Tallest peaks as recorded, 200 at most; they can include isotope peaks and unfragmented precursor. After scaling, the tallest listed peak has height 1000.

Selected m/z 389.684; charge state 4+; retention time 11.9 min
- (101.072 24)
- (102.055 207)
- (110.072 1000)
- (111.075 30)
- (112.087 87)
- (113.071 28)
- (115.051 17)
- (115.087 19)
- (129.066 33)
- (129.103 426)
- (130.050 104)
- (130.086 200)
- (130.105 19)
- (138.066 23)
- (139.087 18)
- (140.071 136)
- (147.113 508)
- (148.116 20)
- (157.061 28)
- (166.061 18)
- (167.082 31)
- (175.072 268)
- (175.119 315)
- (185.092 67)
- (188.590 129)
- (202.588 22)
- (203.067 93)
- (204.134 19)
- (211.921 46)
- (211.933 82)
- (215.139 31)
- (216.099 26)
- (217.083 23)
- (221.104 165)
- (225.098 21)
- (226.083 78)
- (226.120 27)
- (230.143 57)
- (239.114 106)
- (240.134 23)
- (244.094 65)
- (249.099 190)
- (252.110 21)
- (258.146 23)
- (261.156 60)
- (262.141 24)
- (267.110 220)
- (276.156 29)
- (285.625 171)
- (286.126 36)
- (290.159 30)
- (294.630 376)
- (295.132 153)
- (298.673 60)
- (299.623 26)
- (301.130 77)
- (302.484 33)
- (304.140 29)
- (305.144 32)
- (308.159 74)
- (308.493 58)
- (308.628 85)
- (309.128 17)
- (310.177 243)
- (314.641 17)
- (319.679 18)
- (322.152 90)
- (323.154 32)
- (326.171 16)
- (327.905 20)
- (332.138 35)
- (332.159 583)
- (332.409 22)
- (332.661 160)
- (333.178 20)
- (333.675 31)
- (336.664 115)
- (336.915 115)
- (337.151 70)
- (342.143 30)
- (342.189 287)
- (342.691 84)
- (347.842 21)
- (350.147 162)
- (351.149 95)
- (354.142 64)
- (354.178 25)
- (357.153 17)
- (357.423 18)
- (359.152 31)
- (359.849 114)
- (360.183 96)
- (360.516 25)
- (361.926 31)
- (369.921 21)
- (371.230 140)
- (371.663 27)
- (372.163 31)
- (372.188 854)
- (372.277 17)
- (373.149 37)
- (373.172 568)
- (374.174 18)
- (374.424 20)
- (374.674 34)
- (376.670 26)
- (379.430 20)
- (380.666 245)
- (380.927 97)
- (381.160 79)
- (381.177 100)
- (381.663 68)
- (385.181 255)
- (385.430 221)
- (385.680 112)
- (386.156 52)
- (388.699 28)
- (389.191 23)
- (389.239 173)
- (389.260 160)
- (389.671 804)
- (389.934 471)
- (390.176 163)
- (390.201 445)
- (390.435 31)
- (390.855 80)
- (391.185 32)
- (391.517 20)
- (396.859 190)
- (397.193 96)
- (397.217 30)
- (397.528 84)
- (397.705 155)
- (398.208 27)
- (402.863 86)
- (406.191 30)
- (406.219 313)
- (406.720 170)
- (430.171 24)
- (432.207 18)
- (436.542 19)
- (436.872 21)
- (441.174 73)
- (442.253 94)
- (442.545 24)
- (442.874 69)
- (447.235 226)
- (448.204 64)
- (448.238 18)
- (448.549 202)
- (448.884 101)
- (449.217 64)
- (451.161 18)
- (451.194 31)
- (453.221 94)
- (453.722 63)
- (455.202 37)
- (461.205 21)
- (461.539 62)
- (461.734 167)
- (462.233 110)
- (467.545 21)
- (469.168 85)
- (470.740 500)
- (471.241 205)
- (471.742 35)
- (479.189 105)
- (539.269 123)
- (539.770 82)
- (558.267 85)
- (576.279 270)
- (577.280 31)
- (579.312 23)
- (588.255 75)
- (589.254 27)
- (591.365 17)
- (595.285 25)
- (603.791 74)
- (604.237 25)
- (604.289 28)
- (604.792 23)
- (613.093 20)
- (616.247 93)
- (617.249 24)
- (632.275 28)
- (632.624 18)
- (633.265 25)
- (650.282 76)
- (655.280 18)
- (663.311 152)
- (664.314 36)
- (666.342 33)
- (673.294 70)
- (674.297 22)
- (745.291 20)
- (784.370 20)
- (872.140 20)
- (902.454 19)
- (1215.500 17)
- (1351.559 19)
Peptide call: (-17.03)-QTHEHEQSHQRR
Probability correct: 99%
Modifications: cyclisation to pyroglutamate on the N-terminus; Molecular formula: C62H94N26O22; Calculated monoisotopic mass: 1554.7036 Da; Intensity explained: 36%; Bonds covered: 10 of 11; Protein: Repetin (RPTN, Q6XPR3); Residues: 746-757; Protein's organism: Homo sapiens; Neutral mass: 1554.707 Da; Residues whose order the peaks leave open: Q10-R11
Peak assignments: [(101.072, "immonium Q"), (102.055, "immonium E"), (110.072, "immonium H"), (111.075, "immonium H M+1"), (112.087, "immonium R-NH3"), (175.119, "y1"), (185.092, "a2"), (230.143, "y3++"), (249.099, "b6+++"), (290.159, "y4-NH3++"), (298.673, "y4++"), (299.623, "b5-H2O++"), (308.628, "b5++"), (309.128, "b5++ M+1"), (322.152, "a3"), (323.154, "a3 M+1"), (332.138, "b3-H2O"), (333.675, "y5-NH3++"), (336.664, "y10++++"), (336.915, "y10++++ M+1"), (342.189, "y5++"), (342.691, "y5++ M+1"), (350.147, "b3"), (359.849, "y8+++"), (360.183, "y8+++ M+1"), (360.516, "y8+++ M+2"), (361.926, "y11++++"), (373.149, "b6++"), (385.181, "parent-H2O++++"), (385.430, "parent-NH3++++"), (385.680, "parent-NH3++++ M+1"), (397.217, "y6-H2O++"), (397.705, "y6-NH3++"), (398.208, "y6-NH3++ M+1"), (402.863, "y9+++"), (406.219, "y6++"), (406.720, "y6++ M+1"), (442.253, "y3-NH3"), (448.549, "y10+++"), (448.884, "y10+++ M+1"), (449.217, "y10+++ M+2"), (451.194, "a4"), (461.205, "b11+++"), (461.734, "y7-H2O++"), (462.233, "y7-H2O++ M+1"), (470.740, "y7++"), (471.241, "y7++ M+1"), (471.742, "y7++ M+2"), (479.189, "b4"), (539.269, "y8++"), (539.770, "y8++ M+1"), (579.312, "y4-NH3"), (588.255, "a5"), (589.254, "a5 M+1"), (603.791, "y9++"), (604.289, "y9++ M+1"), (604.792, "y9++ M+2"), (616.247, "b5"), (617.249, "b5 M+1"), (663.311, "y10-H2O++"), (666.342, "y5-NH3"), (745.291, "b6")]

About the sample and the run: The sample was sourced from Homo sapiens. Sample details: material: stimulated saliva; extract: LysC and trypsin digest; method: nano-LC C18 reversed phase, Q Exactive HF, top12 DDA HCD. Peptides were generated by digestion with trypsin. Method used for fragmentation: HCD.